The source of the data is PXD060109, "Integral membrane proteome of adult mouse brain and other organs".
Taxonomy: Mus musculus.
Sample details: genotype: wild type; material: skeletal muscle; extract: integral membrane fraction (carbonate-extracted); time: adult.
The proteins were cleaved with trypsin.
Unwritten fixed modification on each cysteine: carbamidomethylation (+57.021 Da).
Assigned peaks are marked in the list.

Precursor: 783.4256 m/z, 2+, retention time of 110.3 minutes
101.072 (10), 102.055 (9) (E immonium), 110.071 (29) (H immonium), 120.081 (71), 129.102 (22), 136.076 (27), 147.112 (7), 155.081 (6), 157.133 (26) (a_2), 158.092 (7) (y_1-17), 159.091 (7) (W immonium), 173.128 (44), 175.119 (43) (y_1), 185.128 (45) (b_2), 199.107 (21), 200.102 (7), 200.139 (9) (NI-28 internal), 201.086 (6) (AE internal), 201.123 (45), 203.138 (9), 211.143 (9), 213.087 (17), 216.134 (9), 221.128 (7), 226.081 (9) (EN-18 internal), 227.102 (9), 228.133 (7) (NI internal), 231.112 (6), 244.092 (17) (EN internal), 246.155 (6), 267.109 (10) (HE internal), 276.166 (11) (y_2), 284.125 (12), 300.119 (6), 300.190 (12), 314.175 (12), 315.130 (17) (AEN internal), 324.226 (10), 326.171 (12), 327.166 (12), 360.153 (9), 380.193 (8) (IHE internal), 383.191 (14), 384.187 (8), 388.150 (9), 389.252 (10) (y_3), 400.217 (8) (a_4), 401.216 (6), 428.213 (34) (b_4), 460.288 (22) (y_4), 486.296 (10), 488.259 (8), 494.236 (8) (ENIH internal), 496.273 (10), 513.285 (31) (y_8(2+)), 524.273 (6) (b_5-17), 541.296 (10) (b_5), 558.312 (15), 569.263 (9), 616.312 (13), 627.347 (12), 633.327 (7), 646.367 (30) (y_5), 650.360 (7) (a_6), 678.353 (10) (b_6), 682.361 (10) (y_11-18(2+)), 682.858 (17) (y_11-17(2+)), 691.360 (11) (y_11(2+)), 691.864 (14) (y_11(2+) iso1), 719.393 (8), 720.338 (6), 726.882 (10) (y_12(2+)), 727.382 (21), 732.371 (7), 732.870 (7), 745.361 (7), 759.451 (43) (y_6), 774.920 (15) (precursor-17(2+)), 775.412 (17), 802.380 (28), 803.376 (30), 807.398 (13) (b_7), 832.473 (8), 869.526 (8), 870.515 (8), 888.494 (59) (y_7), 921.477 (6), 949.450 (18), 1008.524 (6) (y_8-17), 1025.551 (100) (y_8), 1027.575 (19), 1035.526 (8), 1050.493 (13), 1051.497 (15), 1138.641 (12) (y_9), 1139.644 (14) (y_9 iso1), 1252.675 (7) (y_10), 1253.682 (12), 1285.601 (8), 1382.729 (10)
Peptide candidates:
1. LAENIHELWALTR (99%)
Modified residues: none
Elemental formula: C71H112N20O20
Calculated monoisotopic mass: 1564.8362 Da
Cleavages seen: 12 of 12
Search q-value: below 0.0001
From protein: Ryanodine receptor 1 (Ryr1, E9PZQ0)
Protein positions: 875-887
Protein's organism: Mus musculus
Measured neutral mass: 1564.837 Da